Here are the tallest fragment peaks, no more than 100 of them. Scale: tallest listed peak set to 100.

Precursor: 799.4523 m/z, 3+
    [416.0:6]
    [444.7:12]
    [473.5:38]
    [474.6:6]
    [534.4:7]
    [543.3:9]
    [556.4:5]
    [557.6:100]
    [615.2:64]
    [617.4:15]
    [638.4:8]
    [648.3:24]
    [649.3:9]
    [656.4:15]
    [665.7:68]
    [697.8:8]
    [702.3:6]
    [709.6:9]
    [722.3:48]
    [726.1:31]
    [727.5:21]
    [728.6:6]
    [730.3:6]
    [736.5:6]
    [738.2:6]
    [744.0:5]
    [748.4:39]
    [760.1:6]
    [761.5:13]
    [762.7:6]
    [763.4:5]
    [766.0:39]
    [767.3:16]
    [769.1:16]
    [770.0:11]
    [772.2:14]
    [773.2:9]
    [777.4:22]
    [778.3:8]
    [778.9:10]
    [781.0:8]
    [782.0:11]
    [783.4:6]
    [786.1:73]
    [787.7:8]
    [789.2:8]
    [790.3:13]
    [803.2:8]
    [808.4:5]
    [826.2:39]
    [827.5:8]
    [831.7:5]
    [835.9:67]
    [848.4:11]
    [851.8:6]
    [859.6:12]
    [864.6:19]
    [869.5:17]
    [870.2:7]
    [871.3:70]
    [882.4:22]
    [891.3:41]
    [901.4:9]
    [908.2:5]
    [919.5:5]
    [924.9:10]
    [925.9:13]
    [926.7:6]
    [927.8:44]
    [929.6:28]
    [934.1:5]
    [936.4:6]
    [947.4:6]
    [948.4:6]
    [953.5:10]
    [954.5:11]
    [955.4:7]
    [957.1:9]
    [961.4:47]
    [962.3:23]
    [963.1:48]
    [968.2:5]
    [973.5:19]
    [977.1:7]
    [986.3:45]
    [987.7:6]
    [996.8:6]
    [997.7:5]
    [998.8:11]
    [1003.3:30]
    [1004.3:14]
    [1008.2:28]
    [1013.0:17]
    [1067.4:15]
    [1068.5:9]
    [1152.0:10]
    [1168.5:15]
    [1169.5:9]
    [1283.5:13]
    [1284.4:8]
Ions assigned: y2+ = 473.5, y3++ = 416.0, y7++ = 615.2, y8++ = 665.7, y9++ = 722.3, y10++ = 786.1, y11++ = 835.9, y12++ = 871.3, y13++ = 927.8, y15++ = 1013.0, y18+++ = 761.5, b6+ = 543.3, b7+ = 656.4, b8+ = 727.5, b10+ = 954.5, b11++ = 534.4, b7-H2O+ = 638.4, y11+++ or y6++ = 557.6, y2+ iso1 = 474.6, b8+ iso1 = 728.6, b10+ iso1 = 955.4
Best match: DAGEGLLAVQITDPEGK(+229.16)PK(+229.16)
Assignment confidence: 99%
Modifications: a TMT 6/10/11-plex tag on K17 and a TMT 6/10/11-plex tag on K19; Elemental formula: C100[13C]8H180N24[15N]2O34; Mass error: -0.6 ppm; Share of listed intensity explained: 39%; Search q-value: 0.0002; Source protein: Filamin-A (Flna, Q8BTM8); Location: 1574-1592; Measured neutral mass: 2395.335 Da

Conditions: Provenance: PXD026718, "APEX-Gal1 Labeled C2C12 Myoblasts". The sample was taken from Mus musculus. Sample details: strain: C2C12; material: myoblast cells; treatment: APEX-galectin-1 proximity labeling; extract: streptavidin enrichment of biotinylated proteins. The protease used was trypsin. The mass spectrometer used was Orbitrap Fusion, with CID as the fragmentation method. Fragment masses are of low resolution, good to about 0.5 m/z.